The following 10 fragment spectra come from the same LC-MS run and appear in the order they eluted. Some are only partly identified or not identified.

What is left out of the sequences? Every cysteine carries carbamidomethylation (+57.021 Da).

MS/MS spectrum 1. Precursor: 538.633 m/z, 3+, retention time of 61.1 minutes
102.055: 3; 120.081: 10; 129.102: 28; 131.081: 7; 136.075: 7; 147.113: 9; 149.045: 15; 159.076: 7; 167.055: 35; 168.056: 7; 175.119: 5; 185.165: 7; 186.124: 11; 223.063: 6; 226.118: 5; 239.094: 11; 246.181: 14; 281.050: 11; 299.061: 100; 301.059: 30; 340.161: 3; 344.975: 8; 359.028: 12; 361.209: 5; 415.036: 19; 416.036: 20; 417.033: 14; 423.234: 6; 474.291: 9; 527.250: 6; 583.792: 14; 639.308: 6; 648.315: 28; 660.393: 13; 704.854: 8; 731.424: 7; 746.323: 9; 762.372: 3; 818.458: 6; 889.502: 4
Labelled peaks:
y1 +K 147.113
y2 +V 246.181
y3 +D 361.209
y4 +L 474.291
y6 +SV 660.393
y7 +A 731.424
y8 +S 818.458
y9 +A 889.502
b2 +GK 186.124
y1-H2O 129.102
ID: GKPQNLSASASVLDVK
Confidence: 0.90
Close rivals: none
Chemical formula: C69H120N20O24
Monoisotopic mass: 1612.8784 Da

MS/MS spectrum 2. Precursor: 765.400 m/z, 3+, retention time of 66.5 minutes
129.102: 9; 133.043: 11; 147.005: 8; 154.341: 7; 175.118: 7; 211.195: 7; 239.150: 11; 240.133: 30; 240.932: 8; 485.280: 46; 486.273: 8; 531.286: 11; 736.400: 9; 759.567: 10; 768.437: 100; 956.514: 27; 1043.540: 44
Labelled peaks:
y1 +R 175.118
y5 485.280
y8 +PSV 768.437
y10 +ST 956.514
y11 +S 1043.540
b2-H2O 239.150
b2-NH3 240.133
b8-NH3 736.400
C(cam) immonium 133.043
ID: QKPTGIGAPAACVSSTPSVPAAAR
Confidence: 0.60
Close rivals: none

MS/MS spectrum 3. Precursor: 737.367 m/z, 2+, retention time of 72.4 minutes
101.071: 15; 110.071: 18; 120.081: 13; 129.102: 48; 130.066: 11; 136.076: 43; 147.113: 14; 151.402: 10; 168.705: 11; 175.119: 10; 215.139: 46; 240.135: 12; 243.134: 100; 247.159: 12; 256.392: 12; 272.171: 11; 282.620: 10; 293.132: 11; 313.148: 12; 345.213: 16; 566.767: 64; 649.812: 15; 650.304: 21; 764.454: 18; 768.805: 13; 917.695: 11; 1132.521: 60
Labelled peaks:
y1 +K 147.113
y3 +PT 345.213
y10 1132.521
y10(2+) 566.767
b2 +IE 243.134
y1-H2O 129.102
a2 215.139
int. PNT 313.148
ID: IEVPNTDCSLPTK
Confidence: 0.90
Close rivals: none
Chemical formula: C62H104N16O23S
Monoisotopic mass: 1472.7181 Da

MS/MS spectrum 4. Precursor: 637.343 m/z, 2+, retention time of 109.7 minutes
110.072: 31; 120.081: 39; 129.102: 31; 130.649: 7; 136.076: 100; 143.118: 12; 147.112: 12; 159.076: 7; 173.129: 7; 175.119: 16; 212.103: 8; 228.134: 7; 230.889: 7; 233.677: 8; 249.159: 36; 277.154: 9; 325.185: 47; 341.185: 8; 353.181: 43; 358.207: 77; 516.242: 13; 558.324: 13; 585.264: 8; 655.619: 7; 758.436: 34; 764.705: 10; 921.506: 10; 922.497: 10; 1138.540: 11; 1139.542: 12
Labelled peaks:
y1 +K 147.112
y3 +PN 358.207
y5 +SL 558.324
y7 +SI 758.436
y8 +Y 921.506
b4 353.181
b5 +Y 516.242
y1-H2O 129.102
y3-NH3 341.185
b6-H2O 585.264
a3 212.103
a4 325.185
int. LY-CO 249.159
int. LY 277.154
Y immonium 136.076
ID: [Gln->pyro-Glu]-QAGLYSISLPNK
Confidence: 0.90
Close rivals: none
Chemical formula: C58H92N14O18
Monoisotopic mass: 1272.6714 Da

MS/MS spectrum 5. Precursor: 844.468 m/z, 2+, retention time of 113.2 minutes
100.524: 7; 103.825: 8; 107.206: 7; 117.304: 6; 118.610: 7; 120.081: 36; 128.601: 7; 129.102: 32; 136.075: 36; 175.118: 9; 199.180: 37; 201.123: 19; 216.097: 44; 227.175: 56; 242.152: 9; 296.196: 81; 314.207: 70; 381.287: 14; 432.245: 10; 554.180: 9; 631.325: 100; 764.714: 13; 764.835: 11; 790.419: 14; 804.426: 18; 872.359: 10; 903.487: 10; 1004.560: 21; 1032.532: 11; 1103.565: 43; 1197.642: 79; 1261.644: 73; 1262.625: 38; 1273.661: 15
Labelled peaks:
y1 +R 175.118
y6 790.419
y8 +TL 1004.560
y10 +PC 1261.644
y10(2+) 631.325
b2 +LL 227.175
b3 +S 314.207
y10-CH4SO 1197.642
b3-H2O 296.196
a2 199.180
int. LS 201.123
int. LQ 242.152
ID: LLSLPCTLNLQLM[Oxidation]R
Confidence: 0.90
Close rivals: none
Chemical formula: C73H130N20O21S2
Monoisotopic mass: 1686.9161 Da

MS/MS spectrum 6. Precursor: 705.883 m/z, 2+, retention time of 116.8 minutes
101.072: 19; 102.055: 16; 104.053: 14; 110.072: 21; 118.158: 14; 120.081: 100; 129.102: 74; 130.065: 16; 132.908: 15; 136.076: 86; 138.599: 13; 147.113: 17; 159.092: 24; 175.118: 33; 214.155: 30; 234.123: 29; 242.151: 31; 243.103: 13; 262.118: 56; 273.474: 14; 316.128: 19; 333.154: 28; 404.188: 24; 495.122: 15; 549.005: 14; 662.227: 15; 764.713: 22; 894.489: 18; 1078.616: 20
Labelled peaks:
y1 +K 147.113
y8 894.489
y10 +AL 1078.616
b2 +NF 262.118
b3 +A 333.154
b4 +A 404.188
y1-H2O 129.102
b3-NH3 316.128
a2 234.123
E immonium 102.055
F immonium 120.081
ID: NFAALLSTGEFLK
Confidence: 0.90
Close rivals: none
Chemical formula: C66H103N15O19
Monoisotopic mass: 1409.7555 Da

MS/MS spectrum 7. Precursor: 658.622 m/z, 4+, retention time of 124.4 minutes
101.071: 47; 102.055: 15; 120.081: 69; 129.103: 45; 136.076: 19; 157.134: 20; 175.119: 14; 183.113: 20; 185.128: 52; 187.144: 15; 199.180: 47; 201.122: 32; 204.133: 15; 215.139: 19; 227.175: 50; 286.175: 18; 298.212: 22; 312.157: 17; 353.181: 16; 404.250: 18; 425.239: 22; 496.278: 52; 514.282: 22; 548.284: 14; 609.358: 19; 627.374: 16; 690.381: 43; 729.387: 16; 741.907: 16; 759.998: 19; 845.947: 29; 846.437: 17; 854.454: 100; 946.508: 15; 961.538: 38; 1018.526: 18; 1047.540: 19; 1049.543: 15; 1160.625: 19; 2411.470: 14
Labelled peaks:
y2 +GK 204.133
y4 +SL 404.250
y7 +GTQ 690.381
y9 +QQ 946.508
y10 +T 1047.540
y11 +L 1160.625
y16(2+) 854.454
b5 514.282
b6 +L 627.374
y1-H2O 129.103
y16-NH3(2+) 845.947
b3-H2O 312.157
b4-H2O 425.239
b5-H2O 496.278
b6-H2O 609.358
a1 102.055
a2 201.122
int. LA-CO 157.134
int. LA 185.128
int. TL-CO 187.144
int. LL-CO 199.180
int. TL 215.139
int. LL 227.175
int. TLA 286.175
int. LAL 298.212
int. PEAHL 548.284
Q immonium 101.071
ID: EVTLALLALPEAHLLTQQGTQSLGK
Confidence: 0.90
Close rivals: none
Chemical formula: C117H199N31O37
Monoisotopic mass: 2630.4643 Da

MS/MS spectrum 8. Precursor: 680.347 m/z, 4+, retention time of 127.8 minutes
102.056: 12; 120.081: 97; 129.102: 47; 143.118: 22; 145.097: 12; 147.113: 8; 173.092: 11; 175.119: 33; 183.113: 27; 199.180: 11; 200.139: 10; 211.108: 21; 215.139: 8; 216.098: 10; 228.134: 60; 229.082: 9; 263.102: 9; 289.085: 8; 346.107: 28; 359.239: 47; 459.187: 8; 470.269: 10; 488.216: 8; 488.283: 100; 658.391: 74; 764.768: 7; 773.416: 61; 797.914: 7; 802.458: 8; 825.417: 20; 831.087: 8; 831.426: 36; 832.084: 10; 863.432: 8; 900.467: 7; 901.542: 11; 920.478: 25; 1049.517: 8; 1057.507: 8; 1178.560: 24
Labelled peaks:
y1 +R 175.119
y3 +AL 359.239
y4 +E 488.283
y6 +GL 658.391
y7 +D 773.416
y8 +F 920.478
y9 +E 1049.517
y10 +E 1178.560
y14(2+) 831.426
y22(3+) 831.087
b2 +LN 228.134
b10 1057.507
y4-H2O 470.269
b2-NH3 211.108
b8-H2O 825.417
a2 200.139
int. TA-CO 145.097
int. TA 173.092
int. NT 216.098
int. FD 263.102
E immonium 102.056
F immonium 120.081
ID: LNTAEDAKDVIKEIEEFDGLEALR
Confidence: 0.90
Close rivals: none
Chemical formula: C118H192N30O43
Monoisotopic mass: 2717.3760 Da

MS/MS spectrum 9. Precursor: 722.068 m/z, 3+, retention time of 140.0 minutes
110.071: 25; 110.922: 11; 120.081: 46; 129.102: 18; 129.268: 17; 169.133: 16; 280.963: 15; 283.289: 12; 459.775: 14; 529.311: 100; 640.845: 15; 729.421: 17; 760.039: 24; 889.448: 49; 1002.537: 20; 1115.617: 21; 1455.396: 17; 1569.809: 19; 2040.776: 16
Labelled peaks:
y5 529.311
y7 +SI 729.421
y8 +C 889.448
y9 +L 1002.537
y10 +L 1115.617
b9(2+) 459.775
a2 169.133
H immonium 110.071
ID: VPSALVTLHMLLCSIPLSGR
Confidence: 0.90
Close rivals: none
Chemical formula: C96H166N26O26S2
Monoisotopic mass: 2163.1908 Da

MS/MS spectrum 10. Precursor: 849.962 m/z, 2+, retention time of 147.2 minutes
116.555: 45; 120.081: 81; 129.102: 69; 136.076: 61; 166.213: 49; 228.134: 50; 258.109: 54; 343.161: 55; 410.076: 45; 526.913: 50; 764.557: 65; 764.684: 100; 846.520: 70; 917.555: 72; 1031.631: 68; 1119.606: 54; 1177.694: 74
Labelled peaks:
y7 846.520
y8 +A 917.555
y10 +FL 1177.694
F immonium 120.081
Y immonium 136.076
ID: YTEQFLALIGQFIR
Confidence: 0.60
Close rivals: none

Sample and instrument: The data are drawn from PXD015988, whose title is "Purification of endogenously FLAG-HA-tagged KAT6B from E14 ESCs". Organism of origin: Mus musculus. Sample conditions: strain: E14 embryonic stem cells; material: nuclear extract; genotype: endogenous N-terminal FLAG-HA-tagged Kat6b; treatment: FLAG affinity purification, bait KAT6B; extract: anti-FLAG pull-down eluate, in-gel trypsin digest. The protease used was trypsin. The instrument in this experiment was Orbitrap Fusion Lumos; ions were fragmented by HCD.